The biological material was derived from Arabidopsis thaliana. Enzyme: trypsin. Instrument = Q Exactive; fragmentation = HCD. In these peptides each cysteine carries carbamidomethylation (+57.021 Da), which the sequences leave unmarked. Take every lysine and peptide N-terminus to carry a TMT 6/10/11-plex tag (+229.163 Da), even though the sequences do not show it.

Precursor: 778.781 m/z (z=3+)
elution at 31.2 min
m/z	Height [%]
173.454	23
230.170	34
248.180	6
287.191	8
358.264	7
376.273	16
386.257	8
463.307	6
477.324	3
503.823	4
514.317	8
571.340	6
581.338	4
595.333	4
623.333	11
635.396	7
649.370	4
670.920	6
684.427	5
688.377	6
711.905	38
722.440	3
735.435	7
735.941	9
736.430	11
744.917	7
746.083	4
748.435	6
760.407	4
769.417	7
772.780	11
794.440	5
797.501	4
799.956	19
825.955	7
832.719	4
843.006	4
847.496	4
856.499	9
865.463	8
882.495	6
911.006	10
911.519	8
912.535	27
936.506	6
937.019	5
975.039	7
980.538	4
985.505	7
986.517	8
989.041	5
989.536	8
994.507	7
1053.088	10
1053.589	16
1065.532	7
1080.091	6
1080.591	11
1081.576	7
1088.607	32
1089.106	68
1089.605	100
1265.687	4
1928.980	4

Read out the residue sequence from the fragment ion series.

The precursor sits at m/z 778.781 with charge 3+, so the neutral mass is 2333.321 Da.

Start at 19.018 (water plus a proton) and follow the y series from the C-terminus:
y1 376.273: +357.255 = K(+229.16)
y2 463.307: +87.034 = S
y3 623.333: +160.026 = C(+57.02)
y4 736.430: +113.097 = L/I
y5 865.463: +129.033 = E
y6 994.507: +129.044 = E
y7 1065.532: +71.025 = A
From the last y ion up to MH+: 1268.80 = a stretch of undetermined residues

With a proton (1.007) as the starting point, the b ladder from the N-terminus reads:
b1 287.191: +286.184 = G with the terminal +229.16
b2 386.257: +99.066 = V
b3 514.317: +128.060 = Q
b4 571.340: +57.023 = G
b5 684.427: +113.087 = L/I
b6 797.501: +113.074 = L/I
b7 912.535: +115.034 = D

Given the precursor mass, the b ion at 912.535 and the y ion at 1065.532 break bonds that are 357.27 apart: K(+229.16)

Result: GVQGIIDKAEEICSK, 2333.323 Da (calculated). The ladders do not distinguish L from I.

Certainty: very strong
Matched peaks: intact tag at 230.17, b1 at 287.19, a2 at 358.26, y1 at 376.27, b2 at 386.26, y2 at 463.31, b3 at 514.32, b4 at 571.34, y3 at 623.33, b8(2+) at 635.40, b9(2+) at 670.92, b5 at 684.43, y8(2+) at 711.91, b10(2+) at 735.44, b10(2+)+i at 735.94, y4 at 736.43, y9-18(2+) at 760.41, y9(2+) at 769.42, parent-18(3+) at 772.78, b6 at 797.50, b11(2+) at 799.96, y10(2+) at 825.96, b12-18(2+) at 847.50, b12(2+) at 856.50, y5 at 865.46, y11(2+) at 882.50, y12(2+) at 911.01, b7 at 912.54, b13(2+) at 936.51, y13(2+) at 975.04, y6 at 994.51, y7 at 1065.53